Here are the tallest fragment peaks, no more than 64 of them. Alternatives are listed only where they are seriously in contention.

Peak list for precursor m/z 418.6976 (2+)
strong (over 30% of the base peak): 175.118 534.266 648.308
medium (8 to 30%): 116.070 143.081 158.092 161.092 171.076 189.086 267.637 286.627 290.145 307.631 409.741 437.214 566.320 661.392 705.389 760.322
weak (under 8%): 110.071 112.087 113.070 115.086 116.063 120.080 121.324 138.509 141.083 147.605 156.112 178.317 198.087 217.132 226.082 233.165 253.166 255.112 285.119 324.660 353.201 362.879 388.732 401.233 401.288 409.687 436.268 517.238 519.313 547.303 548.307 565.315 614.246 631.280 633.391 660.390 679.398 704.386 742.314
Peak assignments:
y1 +R	175.118
y2 +D	290.145
y3 +F	437.214
y4 +P	534.266
y4²⁺	267.637
y5 +N	648.308
y5²⁺	324.660
b2 +ST	189.086
y1-NH3	158.092
y4-NH3	517.238
y5-NH3	631.280
b2-H2O	171.076
b3-H2O	285.119
a2	161.092
precursor-H2O²⁺	409.687
imm(R-NH3)	112.087
imm(F)	120.080
Proposed peptide: STNPFDR
Confidence in the match: 0.99
Competing matches: none found
Modifications: none
Elemental formula: C35H53N11O13
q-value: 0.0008
Residues whose order the peaks leave open: S1-T2

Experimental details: Species listed for the study: Yarrowia lipolytica and Rhodotorula toruloides. Conditions of this sample: strain: IFO0880; material: cells; method: label-free data-dependent acquisition, Orbitrap Fusion Lumos. Protease: trypsin. Fragmentation: HCD.